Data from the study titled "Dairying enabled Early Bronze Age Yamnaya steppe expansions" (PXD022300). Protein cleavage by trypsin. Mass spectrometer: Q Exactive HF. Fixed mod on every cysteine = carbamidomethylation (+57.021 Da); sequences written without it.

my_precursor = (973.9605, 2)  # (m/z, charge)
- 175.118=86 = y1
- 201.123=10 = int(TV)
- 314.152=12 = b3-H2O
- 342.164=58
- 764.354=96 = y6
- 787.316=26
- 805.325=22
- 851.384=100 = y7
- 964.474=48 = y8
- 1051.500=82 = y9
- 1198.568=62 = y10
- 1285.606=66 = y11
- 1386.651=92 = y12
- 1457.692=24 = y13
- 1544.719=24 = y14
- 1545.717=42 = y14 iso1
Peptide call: MTVASATSFSLSPEYAER
Conf.: confident, 99%
Elemental formula: C84H131N21O30S
Theoretical neutral mass: 1945.9091 Da
Precursor mass error: -1.4 ppm
Intensity explained: 88%
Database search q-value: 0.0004
Order not fixed by the main ion series: M1-A4, P13-E17